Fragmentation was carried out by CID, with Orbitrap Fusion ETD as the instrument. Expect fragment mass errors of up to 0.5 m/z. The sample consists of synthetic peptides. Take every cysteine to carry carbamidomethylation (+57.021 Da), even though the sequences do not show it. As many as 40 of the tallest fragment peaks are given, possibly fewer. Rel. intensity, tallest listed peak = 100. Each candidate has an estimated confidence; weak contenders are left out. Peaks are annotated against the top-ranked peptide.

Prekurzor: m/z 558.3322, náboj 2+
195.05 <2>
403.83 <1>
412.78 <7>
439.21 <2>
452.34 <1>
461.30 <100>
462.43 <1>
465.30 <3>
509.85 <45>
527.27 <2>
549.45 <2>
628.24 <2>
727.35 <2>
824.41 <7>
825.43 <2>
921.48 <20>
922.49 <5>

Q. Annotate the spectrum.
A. 527.27 [y5], 628.24 [y6], 824.41 [y8], 412.78 [y8++], 921.48 [y9], 461.30 [y9++], 509.85 [y10++], 195.05 [b2], 825.43 [y8 M+1], 922.49 [y9 M+1]

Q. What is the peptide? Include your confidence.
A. PPPPVTPAALR
Estimated probability: 0.99

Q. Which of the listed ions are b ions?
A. b2.

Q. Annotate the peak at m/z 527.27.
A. The peak at m/z 527.27 is the ion y5, which here means the last 5 residues (PAALR), charge 1+.

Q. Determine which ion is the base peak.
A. Assignment for m/z 461.30: y9++, i.e. the last 9 residues (PPVTPAALR), charge 2+.